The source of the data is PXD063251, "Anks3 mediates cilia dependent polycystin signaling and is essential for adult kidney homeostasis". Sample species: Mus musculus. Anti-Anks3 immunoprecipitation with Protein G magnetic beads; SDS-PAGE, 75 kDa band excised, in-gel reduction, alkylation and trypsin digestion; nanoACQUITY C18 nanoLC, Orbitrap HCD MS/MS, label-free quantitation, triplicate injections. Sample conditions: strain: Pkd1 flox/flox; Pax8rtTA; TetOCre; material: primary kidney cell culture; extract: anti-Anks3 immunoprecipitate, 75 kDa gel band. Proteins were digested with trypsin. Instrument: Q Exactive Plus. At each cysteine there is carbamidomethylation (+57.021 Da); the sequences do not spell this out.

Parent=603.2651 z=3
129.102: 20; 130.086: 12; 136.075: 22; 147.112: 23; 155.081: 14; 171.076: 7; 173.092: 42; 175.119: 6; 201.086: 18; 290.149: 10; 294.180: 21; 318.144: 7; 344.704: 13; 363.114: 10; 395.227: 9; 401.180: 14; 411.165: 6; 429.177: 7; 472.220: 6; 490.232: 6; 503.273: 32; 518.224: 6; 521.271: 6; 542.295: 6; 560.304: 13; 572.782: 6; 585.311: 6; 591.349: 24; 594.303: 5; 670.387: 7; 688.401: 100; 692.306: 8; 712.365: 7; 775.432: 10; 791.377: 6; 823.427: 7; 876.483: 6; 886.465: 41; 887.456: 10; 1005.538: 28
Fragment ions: 129.102 is y1-H2O, 130.086 is y1-NH3, 136.075 is imm. Y, 147.112 is y1, 363.114 is b3, 692.306 is y6, 791.377 is y7
What it could be:
1. CMAVYQTYVNAMNDK (90%)
Modified residues: only the fixed ones
Formula: C76H118N20O25S3
Calculated monoisotopic mass: 1806.7739 Da
Precursor mass error: -0.2 ppm
Backbone bonds with an ion: 4 of 14
Protein match: Cleavage and polyadenylation specificity factor subunit 3 (Cpsf3, Q9QXK7)
Species: Mus musculus